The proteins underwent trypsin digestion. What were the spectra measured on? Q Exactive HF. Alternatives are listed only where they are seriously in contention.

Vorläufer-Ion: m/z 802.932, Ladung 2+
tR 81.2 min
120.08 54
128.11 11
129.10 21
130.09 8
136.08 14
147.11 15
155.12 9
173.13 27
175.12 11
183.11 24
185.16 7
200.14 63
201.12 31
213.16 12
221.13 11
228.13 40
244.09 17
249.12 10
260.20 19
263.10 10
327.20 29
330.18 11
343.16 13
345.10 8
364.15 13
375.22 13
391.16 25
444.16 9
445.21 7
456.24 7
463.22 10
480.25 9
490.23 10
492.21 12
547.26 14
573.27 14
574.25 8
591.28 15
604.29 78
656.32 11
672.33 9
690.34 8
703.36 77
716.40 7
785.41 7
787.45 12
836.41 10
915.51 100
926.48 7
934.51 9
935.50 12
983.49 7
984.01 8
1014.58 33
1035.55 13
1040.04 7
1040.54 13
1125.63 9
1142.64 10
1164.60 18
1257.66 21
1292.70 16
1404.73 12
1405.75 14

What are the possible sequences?
VTFDQVLVVGGDDLK
Est. probability: 99%

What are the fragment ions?
147.11,y1 +K
260.20,y2 +L
375.22,y3 +D
604.29,y6 +GGD
703.36,y7 +V
915.51,y9 +LV
1014.58,y10 +V
1142.64,y11 +Q
1257.66,y12 +D
1404.73,y13 +F
201.12,b2 +VT
463.22,b4 +FD
591.28,b5 +Q
690.34,b6 +V
129.10,y1-H2O
130.09,y1-NH3
183.11,b2-H2O
330.18,b3-H2O
445.21,b4-H2O
573.27,b5-H2O
574.25,b5-NH3
672.33,b6-H2O
785.41,b7-H2O
173.13,a2
185.16,int. VL-CO
200.14,int. QV-CO
213.16,int. VL
221.13,int. TF-CO
228.13,int. QV
244.09,int. DQ
249.12,int. TF
263.10,int. FD
343.16,int. DQV
345.10,int. GGDD
364.15,int. TFD
391.16,int. FDQ
456.24,int. DQVL
490.23,int. FDQV
492.21,int. TFDQ
120.08,imm(F)